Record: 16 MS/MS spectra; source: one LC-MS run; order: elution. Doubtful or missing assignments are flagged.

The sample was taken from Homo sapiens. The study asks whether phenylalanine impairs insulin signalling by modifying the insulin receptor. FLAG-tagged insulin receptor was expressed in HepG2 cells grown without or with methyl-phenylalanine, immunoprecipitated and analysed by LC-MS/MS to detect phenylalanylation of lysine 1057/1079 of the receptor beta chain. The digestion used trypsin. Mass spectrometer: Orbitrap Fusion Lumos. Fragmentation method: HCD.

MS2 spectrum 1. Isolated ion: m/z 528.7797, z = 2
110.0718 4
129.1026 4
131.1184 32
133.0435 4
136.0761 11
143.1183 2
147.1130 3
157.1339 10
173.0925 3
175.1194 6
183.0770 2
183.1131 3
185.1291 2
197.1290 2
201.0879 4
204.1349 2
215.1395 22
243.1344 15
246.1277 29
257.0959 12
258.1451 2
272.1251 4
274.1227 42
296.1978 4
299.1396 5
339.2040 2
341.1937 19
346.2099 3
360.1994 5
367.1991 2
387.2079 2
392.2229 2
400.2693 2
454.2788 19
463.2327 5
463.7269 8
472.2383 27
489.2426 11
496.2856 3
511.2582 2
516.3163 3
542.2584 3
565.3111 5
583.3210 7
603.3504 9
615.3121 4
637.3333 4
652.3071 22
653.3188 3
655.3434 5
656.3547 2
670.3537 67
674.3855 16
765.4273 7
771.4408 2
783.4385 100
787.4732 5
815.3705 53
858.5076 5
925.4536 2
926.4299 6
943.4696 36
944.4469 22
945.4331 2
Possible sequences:
* LC[+57.0215]LSEIH[+57.0215]K [75%]
* none of these [25%]
Labelled peaks:
ion	m/z
H immonium	110.0718
y1-H2O	129.1026
C(cam) immonium	133.0435
y1	147.1130
internal-EI-CO	215.1395
internal-EI	243.1344
a2	246.1277
b2	274.1227
y2	341.1937
b3	387.2079
y6^2+	392.2229
y3	454.2788
y7-H2O^2+	463.2327
y7-NH3^2+	463.7269
y7^2+	472.2383
y4-H2O	565.3111
y4	583.3210
y5	670.3537
y6-H2O	765.4273
y6	783.4385
y7-H2O	925.4536
y7	943.4696

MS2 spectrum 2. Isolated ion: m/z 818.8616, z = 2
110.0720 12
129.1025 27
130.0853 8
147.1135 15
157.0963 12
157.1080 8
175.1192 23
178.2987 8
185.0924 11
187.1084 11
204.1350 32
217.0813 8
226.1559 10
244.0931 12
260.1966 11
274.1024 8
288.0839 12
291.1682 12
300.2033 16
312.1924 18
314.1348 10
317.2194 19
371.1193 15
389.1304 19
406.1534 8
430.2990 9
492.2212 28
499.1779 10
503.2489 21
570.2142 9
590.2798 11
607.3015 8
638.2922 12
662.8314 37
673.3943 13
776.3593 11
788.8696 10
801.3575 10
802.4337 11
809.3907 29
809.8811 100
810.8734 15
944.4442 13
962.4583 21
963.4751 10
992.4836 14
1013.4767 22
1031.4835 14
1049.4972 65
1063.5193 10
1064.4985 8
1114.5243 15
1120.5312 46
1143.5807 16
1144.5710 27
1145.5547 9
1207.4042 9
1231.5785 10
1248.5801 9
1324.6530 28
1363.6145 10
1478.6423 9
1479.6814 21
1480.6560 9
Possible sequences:
* GESENAGTNQETR[+0.9840]SR [50%]
* none of these [50%]
Labelled peaks:
ion	m/z
y1-H2O	157.1080
y1	175.1192
b3	274.1024
b5-H2O	499.1779
y4-NH3	503.2489
b6-H2O	570.2142
y8	992.4836
y9-H2O	1031.4835
y9	1049.4972
y10	1120.5312
y12	1363.6145

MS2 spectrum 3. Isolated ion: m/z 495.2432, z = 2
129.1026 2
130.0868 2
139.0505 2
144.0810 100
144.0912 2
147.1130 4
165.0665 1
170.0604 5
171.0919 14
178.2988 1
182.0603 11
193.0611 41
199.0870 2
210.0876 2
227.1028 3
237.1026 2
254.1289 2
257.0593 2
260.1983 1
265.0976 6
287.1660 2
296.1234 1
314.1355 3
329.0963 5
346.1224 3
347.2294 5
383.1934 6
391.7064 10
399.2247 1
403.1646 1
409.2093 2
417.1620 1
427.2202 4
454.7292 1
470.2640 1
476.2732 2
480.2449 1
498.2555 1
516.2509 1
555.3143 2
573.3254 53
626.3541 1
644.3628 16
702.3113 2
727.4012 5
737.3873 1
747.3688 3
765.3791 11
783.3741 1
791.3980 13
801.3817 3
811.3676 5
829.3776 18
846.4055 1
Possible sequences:
* [+27.9949]-WMAPESLK [60%]
* none of these [40%]
Labelled peaks:
ion	m/z
y1-H2O	129.1026
y1-NH3	130.0868
y1	147.1130
y2	260.1983
y5^2+	287.1660
internal-PES-H2O	296.1234
internal-PES	314.1355
b2	346.1224
y3	347.2294
b3	417.1620
internal-PESL	427.2202
y4	476.2732
y5-H2O	555.3143
y5	573.3254
y6-H2O	626.3541
y6	644.3628

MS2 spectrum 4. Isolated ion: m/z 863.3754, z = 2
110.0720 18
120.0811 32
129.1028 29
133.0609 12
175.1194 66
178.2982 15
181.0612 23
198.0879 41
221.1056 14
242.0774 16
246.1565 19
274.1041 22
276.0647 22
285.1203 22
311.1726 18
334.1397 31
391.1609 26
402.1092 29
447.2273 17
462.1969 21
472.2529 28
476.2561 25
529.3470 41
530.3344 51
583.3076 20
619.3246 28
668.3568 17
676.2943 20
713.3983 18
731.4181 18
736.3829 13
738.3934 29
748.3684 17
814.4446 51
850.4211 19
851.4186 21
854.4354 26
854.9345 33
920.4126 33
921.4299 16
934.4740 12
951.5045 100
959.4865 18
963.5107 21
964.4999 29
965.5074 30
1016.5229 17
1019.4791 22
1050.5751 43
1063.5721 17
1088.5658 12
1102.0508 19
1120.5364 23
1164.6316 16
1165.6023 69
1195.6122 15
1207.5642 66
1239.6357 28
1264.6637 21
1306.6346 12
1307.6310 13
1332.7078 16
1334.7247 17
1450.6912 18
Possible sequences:
* DC[+57.0215]GSVSTVD[+57.0215]EFPEAR [75%]
* none of these [25%]
Labelled peaks:
ion	m/z
F immonium	120.0811
y1	175.1194
y2	246.1565
b2	276.0647
b4-H2O	402.1092
y4	472.2529
y5	619.3246
y6	748.3684
y7	920.4126
y8	1019.4791
y9	1120.5364
y10	1207.5642
y11	1306.6346
y11 isotope	1307.6310
y13	1450.6912

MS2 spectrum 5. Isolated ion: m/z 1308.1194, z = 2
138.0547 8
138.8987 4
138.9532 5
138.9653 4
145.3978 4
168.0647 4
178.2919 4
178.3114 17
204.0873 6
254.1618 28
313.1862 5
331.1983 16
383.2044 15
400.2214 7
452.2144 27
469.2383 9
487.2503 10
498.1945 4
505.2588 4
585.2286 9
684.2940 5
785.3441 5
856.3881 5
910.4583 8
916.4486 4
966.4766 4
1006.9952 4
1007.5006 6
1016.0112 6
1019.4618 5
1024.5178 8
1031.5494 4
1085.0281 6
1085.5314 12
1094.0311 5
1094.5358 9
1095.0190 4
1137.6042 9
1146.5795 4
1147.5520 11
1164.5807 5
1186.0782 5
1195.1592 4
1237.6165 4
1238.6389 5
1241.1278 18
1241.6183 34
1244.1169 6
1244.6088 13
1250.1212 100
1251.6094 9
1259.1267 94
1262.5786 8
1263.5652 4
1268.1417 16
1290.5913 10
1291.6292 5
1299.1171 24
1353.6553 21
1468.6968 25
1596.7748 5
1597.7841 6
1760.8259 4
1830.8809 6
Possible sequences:
* RPEPSTLENITDDKYATVSS[+79.9663]PSK [98%]
Mass error: +3.0 ppm
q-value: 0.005
Protein: OTU domain-containing protein 4 (OTUD4, Q01804)
Position in protein: 527-549
Labelled peaks:
ion	m/z
b2	254.1618
y3-H2O	313.1862
y3	331.1983
b3	383.2044
y4-H3PO4	400.2214
y5-H3PO4	487.2503
y4	498.1945
y5	585.2286
y6	684.2940
y7	785.3441
y8	856.3881
b8	910.4583
b17^2+	966.4766
b18-H2O^2+	1006.9952
b18-NH3^2+	1007.5006
b18^2+	1016.0112
y9	1019.4618
b9	1024.5178
b20-H3PO4^2+	1094.0311
b20-H3PO4^2+ isotope	1094.5358
b10	1137.6042
y10	1147.5520
y11-H3PO4	1164.5807
b22-H3PO4^2+	1186.0782
b11	1238.6389
precursor-H3PO4^2+	1259.1267
y11	1262.5786
precursor-H2O^2+	1299.1171
b12	1353.6553
b13	1468.6968
b14	1596.7748
b14 isotope	1597.7841
b16	1830.8809

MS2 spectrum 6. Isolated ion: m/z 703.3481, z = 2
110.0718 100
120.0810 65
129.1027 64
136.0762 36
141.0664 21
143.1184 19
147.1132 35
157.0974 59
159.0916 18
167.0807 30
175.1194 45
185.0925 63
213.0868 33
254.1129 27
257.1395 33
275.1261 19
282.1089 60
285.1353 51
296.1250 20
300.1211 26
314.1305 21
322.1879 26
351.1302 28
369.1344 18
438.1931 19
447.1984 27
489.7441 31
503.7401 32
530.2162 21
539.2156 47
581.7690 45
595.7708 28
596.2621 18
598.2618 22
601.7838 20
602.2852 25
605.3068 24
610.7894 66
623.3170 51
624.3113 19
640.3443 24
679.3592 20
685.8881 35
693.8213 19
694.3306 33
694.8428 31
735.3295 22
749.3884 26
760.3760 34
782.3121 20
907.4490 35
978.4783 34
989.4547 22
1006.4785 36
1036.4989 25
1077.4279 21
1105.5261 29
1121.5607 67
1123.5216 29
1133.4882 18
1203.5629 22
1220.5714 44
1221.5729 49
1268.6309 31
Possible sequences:
* HFSVE[+57.0215]GQLEFR [65%]
* HFSVEGQLE[+57.0215]FR [5%]
* none of these [30%]
The fragments leave the site open.
Labelled peaks, assuming the first:
ion	m/z
H immonium	110.0718
F immonium	120.0810
y1	175.1194
a2	257.1395
b2	285.1353
y2	322.1879
y6	749.3884
y9	1121.5607
y10	1268.6309

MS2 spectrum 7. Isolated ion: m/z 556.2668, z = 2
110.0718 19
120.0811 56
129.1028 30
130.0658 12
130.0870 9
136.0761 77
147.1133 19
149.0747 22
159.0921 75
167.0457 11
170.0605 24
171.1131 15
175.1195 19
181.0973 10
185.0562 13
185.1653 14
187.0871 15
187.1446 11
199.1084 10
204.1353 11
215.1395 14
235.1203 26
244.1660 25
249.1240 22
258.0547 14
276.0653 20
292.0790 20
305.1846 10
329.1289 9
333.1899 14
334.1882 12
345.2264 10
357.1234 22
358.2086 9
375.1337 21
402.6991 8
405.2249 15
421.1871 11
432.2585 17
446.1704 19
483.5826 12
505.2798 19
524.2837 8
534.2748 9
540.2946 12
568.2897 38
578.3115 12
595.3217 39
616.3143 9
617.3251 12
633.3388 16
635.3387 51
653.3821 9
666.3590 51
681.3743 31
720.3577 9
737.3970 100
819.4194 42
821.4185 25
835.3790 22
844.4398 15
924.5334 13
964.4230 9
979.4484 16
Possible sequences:
* [+27.9949]-C[+57.0215]SVAAYVSAR [90%]
Mass error: +5.6 ppm
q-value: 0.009
Protein: Insulin receptor (INSR, P06213)
Position in protein: 834-843
Labelled peaks:
ion	m/z
Y immonium	136.0761
y1	175.1195
b2-H2O	258.0547
b2	276.0653
y3	333.1899
b3-H2O	357.1234
b3	375.1337
y4	432.2585
b4	446.1704
y5	595.3217
y6	666.3590
y7	737.3970

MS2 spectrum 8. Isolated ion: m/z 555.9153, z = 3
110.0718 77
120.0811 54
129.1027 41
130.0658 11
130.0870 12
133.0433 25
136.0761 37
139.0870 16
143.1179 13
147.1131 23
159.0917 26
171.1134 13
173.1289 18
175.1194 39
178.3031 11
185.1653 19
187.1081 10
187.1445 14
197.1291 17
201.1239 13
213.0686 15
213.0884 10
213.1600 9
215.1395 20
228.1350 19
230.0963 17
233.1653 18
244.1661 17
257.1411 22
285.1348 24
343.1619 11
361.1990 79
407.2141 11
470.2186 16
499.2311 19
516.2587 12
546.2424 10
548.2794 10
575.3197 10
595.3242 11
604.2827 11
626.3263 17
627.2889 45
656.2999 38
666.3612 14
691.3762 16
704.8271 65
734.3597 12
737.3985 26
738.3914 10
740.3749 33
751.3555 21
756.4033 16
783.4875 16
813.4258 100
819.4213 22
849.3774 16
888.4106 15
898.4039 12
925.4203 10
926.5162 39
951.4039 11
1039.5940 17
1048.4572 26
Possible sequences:
* C[+57.0215]PPPYYHFQDWR [99%]
Mass error: +2.8 ppm
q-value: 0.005
Protein: Insulin receptor (INSR, P06213)
Position in protein: 268-279
Labelled peaks:
ion	m/z
H immonium	110.0718
F immonium	120.0811
a1	133.0433
Y immonium	136.0761
W immonium	159.0917
y1	175.1194
a2	230.0963
y2	361.1990
y10^3+	470.2186
y4	604.2827
y9^2+	656.2999
y10^2+	704.8271
y5	751.3555
y6	888.4106

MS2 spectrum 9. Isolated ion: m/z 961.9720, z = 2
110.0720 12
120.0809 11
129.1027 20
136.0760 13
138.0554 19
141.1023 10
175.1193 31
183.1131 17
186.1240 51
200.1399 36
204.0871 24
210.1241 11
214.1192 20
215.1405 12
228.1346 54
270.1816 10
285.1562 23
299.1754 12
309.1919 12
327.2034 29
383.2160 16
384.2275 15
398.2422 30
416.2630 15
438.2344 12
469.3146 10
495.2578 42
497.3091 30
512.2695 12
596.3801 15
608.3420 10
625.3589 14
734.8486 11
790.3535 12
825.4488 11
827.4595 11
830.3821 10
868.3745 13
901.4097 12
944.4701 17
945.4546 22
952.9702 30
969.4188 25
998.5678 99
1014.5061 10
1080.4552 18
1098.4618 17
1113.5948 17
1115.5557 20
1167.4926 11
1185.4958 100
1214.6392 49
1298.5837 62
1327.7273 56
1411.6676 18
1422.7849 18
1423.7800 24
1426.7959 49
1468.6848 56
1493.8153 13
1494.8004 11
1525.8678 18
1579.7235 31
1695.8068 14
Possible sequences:
* QVVQGLLSETY[+79.9663]LEAHR [99%]
Mass error: -0.2 ppm
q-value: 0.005
Protein: DNA replication licensing factor MCM7 (MCM7, P33993)
Position in protein: 287-302
Labelled peaks:
ion	m/z
H immonium	110.0720
Y immonium	136.0760
y1	175.1193
a2	200.1399
b2-H2O	210.1241
b2	228.1346
internal-VQG	285.1562
b3-H2O	309.1919
b3	327.2034
y3	383.2160
internal-VVQG	384.2275
internal-VQGL	398.2422
b4-NH3	438.2344
b5-NH3	495.2578
b6-NH3	608.3420
y12^2+	734.8486
y6	868.3745
precursor-H2O^2+	952.9702
y7	969.4188
y8-H2O	1080.4552
y8	1098.4618
y9-H2O	1167.4926
y9	1185.4958
y12	1468.6848
y13-NH3	1579.7235
y14	1695.8068

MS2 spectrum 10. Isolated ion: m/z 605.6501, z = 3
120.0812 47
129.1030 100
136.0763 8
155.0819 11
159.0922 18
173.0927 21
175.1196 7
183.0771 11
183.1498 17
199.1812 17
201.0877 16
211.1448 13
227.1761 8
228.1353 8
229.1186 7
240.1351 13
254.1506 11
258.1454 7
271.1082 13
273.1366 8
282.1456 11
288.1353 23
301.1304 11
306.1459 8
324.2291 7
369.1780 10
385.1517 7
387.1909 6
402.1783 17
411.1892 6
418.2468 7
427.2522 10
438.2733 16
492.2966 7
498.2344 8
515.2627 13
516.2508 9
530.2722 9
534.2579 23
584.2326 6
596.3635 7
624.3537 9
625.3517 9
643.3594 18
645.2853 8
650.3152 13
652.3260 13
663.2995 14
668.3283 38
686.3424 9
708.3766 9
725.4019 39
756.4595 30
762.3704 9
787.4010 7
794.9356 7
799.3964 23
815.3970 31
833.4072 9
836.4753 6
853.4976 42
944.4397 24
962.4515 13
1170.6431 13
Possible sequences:
* EAVEKEFEPLPNWVK [90%]
Mass error: +1.9 ppm
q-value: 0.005
Protein: Putative endoplasmin-like protein (HSP90B2P, Q58FF3)
Position in protein: 248-262
Labelled peaks:
ion	m/z
F immonium	120.0812
y1-H2O	129.1030
W immonium	159.0922
a2	173.0927
b2-H2O	183.0771
b2	201.0877
b3-H2O	282.1456
internal-EKE-H2O	369.1780
internal-EKE	387.1909
b4-H2O	411.1892
y7^2+	427.2522
internal-EKEF	534.2579
y5	643.3594
b6-H2O	668.3283
b6	686.3424
b7-H2O	815.3970
b7	833.4072
y7-NH3	836.4753
y7	853.4976
b8-H2O	944.4397
b8	962.4515

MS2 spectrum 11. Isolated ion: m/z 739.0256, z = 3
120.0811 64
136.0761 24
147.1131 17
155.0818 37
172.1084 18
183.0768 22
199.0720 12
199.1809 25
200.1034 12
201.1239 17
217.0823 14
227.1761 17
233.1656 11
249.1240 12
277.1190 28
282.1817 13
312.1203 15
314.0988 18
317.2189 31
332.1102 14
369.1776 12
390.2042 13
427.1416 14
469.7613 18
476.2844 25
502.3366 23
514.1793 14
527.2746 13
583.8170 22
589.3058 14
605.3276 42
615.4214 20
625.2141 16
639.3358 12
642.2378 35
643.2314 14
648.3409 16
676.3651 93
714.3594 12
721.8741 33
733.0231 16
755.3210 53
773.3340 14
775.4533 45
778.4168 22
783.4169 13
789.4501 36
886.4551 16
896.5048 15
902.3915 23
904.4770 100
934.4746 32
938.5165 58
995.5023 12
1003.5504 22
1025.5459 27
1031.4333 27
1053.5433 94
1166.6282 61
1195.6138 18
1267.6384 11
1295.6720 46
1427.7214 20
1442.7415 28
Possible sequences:
* QAEDSELFELDYC[+57.0215]LK[+57.0215]GLK [75%]
* none of these [25%]
Labelled peaks:
ion	m/z
F immonium	120.0811
Y immonium	136.0761
y1	147.1131
a2	172.1084
b2-NH3	183.0768
internal-SE-H2O	199.0720
b2	200.1034
internal-SE	217.0823
internal-FE-CO	249.1240
internal-FE	277.1190
b3-NH3	312.1203
internal-EDS-H2O	314.0988
y3	317.2189
internal-EDS	332.1102
internal-ELF	390.2042
y7^2+	469.7613
y4	502.3366
b5-NH3	514.1793
y8^2+	527.2746
y9^2+	583.8170
y5	615.4214
y10-H2O^2+	639.3358
b6-H2O	642.2378
y10^2+	648.3409
y11^2+	721.8741
precursor-H2O^3+	733.0231
b7-H2O	755.3210
b7	773.3340
y6	775.4533
y12^2+	778.4168
y14^2+	886.4551
b8-H2O	902.3915
y7	938.5165
b9-H2O	1031.4333
y8	1053.5433
y9	1166.6282
y10	1295.6720
y11	1442.7415

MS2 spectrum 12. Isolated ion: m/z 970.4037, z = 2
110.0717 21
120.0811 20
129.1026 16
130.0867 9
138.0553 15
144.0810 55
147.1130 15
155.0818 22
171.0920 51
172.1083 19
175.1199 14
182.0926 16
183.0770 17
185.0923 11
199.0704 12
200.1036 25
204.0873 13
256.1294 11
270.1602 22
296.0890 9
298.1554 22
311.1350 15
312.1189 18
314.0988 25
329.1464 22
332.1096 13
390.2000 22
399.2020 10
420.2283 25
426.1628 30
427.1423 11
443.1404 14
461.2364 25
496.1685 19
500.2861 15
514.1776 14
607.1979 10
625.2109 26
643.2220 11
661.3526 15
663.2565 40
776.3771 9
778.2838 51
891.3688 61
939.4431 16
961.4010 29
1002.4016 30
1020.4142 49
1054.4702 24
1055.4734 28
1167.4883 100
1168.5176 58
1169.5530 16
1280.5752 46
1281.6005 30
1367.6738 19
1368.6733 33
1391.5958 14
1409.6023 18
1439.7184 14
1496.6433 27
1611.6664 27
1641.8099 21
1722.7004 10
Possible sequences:
* QAEDSELFELDY[+79.9663]C[+57.0215]LK [99%]
Mass error: -1.5 ppm
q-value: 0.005
Protein: Insulin receptor (INSR, P06213)
Position in protein: 662-676
Labelled peaks:
ion	m/z
F immonium	120.0811
y1-H2O	129.1026
y1-NH3	130.0867
y1	147.1130
a2	172.1083
b2-H2O	182.0926
b2-NH3	183.0770
b2	200.1036
b3-H2O	311.1350
b3-NH3	312.1189
internal-EDS-H2O	314.0988
b3	329.1464
internal-EDS	332.1096
internal-ELF	390.2000
y3	420.2283
b4-H2O	426.1628
b4-NH3	427.1423
b5-NH3	514.1776
b6-NH3	643.2220
y4	663.2565
y5	778.2838
y6	891.3688
precursor-H2O^2+	961.4010
y7-H2O	1002.4016
y7	1020.4142
y8	1167.4883
y9	1280.5752
y10-H2O	1391.5958
y10	1409.6023
y11	1496.6433
y12	1611.6664
y13-H2O	1722.7004

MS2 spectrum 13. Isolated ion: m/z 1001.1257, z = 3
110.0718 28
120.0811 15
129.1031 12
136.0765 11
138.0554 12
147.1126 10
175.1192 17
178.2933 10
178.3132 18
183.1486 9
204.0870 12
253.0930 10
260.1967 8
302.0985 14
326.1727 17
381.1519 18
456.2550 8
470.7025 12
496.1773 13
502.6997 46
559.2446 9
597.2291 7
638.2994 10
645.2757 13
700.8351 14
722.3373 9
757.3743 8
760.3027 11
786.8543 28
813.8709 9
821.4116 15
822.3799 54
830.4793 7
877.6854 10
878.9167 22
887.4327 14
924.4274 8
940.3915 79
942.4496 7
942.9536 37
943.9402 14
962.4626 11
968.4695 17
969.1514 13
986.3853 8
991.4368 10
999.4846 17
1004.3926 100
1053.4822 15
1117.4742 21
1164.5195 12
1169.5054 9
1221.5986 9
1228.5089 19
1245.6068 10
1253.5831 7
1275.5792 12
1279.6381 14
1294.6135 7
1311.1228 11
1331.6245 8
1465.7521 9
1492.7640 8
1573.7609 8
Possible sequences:
* DQHDTFFLRDPAEALQLPM[+15.9949]DY[+79.9663]VQR [98%]
Mass error: +2.5 ppm
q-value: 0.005
Protein: Phenylalanine--tRNA ligase alpha subunit (FARSA, Q9Y285)
Position in protein: 272-295
Labelled peaks:
ion	m/z
H immonium	110.0718
F immonium	120.0811
Y immonium	136.0765
y1	175.1192
internal-HD	253.0930
b3	381.1519
y7-CH4SO^2+	470.7025
b4	496.1773
y7^2+	502.6997
y8^2+	559.2446
b5	597.2291
b10^2+	638.2994
y4	645.2757
b12^2+	722.3373
y5	760.3027
b13^2+	786.8543
b14-NH3^2+	813.8709
b14^2+	822.3799
b15^2+	878.9167
y7-CH4SO	940.3915
b16^2+	942.9536
precursor-H3PO4^3+	968.4695
y7-H2O	986.3853
b17^2+	999.4846
y7	1004.3926
y8-CH4SO	1053.4822
y8	1117.4742
y20-CH4SO^2+	1221.5986
y9-NH3	1228.5089
y20^2+	1253.5831
b10	1275.5792
y10-CH4SO	1294.6135
y21^2+	1311.1228

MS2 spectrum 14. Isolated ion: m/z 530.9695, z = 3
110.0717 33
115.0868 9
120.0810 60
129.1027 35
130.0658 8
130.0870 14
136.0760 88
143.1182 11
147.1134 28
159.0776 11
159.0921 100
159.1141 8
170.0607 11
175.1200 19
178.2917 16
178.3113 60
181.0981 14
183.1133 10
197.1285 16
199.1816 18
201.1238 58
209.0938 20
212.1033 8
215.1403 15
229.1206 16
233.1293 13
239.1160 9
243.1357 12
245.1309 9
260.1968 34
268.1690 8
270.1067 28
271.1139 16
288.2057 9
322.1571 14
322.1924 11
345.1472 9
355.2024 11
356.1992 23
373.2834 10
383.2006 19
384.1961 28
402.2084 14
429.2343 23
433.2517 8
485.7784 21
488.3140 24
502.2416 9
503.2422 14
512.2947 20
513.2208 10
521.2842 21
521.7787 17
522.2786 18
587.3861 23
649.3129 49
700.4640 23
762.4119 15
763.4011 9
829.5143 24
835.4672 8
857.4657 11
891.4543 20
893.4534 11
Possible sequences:
* M[+15.9949]RPTFLEIVN[+0.9840]LLK [98%]
Mass error: +1.0 ppm
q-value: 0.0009
Protein: Insulin receptor (INSR, P06213)
Position in protein: 1279-1291
Labelled peaks:
ion	m/z
F immonium	120.0810
y1-H2O	129.1027
y1-NH3	130.0870
y1	147.1134
y2	260.1968
y3	373.2834
y4	488.3140
b4	502.2416
y5	587.3861
b5	649.3129
y6	700.4640
b6	762.4119
y7	829.5143
b7	891.4543

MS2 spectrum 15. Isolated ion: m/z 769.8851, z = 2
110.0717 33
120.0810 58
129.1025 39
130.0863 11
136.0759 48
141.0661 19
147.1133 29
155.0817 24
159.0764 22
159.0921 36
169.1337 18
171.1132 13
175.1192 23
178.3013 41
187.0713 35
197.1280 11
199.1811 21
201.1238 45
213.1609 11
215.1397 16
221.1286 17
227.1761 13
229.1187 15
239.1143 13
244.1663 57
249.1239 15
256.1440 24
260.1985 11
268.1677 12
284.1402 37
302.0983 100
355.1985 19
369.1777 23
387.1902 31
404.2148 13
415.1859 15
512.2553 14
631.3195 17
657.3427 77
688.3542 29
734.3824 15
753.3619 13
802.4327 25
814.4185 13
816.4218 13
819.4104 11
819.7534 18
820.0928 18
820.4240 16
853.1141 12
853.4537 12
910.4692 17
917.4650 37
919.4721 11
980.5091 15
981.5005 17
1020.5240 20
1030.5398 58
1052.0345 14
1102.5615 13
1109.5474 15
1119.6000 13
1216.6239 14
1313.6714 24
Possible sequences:
* YPGLQALDEEYLK [30%]
* none of these [70%]
Labelled peaks:
ion	m/z
y1-H2O	129.1025
y1-NH3	130.0863
Y immonium	136.0759
y1	147.1133
y2	260.1985
y11-NH3^2+	631.3195
y12^2+	688.3542
y8	980.5091

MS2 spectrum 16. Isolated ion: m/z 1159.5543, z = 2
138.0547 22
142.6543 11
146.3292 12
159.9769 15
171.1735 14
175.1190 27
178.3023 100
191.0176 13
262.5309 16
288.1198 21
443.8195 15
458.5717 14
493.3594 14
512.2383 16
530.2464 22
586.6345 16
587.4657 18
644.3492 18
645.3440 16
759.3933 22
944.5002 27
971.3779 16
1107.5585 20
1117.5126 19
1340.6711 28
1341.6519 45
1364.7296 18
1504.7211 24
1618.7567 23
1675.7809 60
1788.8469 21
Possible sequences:
* GETLEIGNYSFYALDN[+0.9840]QNLR [45%]
* GETLEIGNYSFYALDNQN[+0.9840]LR [15%]
* GETLEIGNYSFYALDNQ[+0.9840]NLR [15%]
* none of these [25%]
The fragments leave the site open.
Labelled peaks, assuming the first:
ion	m/z
y1	175.1190
b3	288.1198
b5-H2O	512.2383
b5	530.2464
y5	645.3440
y8	944.5002
y9	1107.5585
y11	1341.6519
y12	1504.7211
y13	1618.7567
y14	1675.7809
y15	1788.8469